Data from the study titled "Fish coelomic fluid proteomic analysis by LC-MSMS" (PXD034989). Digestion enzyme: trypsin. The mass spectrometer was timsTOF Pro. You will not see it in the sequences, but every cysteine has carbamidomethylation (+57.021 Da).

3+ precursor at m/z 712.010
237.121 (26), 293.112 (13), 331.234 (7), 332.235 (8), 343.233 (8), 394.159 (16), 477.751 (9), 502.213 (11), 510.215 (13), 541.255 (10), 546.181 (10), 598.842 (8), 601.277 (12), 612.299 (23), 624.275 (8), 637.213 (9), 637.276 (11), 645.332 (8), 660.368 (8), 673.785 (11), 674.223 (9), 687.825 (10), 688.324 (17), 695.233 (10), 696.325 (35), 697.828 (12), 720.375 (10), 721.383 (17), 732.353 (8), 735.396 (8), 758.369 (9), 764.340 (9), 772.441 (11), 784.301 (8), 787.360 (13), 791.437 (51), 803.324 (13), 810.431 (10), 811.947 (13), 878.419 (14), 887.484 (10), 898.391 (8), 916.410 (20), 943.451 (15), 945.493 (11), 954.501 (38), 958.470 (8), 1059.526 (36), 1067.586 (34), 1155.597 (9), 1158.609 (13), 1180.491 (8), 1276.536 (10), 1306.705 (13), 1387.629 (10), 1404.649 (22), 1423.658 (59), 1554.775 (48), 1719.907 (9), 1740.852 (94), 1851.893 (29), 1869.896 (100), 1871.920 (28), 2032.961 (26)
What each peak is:
y3 +ALK 331.234
y7 791.437
y8 +Y 954.501
y8(2+) 477.751
y9 +L 1067.586
y12(2+) +DEK 720.375
y13 +D 1554.775
y14 +W 1740.852
y15 +E 1869.896
y16 +Y 2032.961
b3 +TYE 394.159
y11-H2O 1306.705
y15-H2O 1851.893
a2 237.121
YE internal 293.112
EWDD internal 546.181
Candidates, best first: {"TYEWDDEKLYGQFQALK": 0.99}
PTMs: none
Calculated mass: 2133.0055 Da
Intensity explained: 45%
Bond coverage: 9 of 16
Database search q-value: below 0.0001
Precursor neutral mass: 2133.008 Da
Residues whose order the peaks leave open: D6-K8, G11-Q14, A15-K17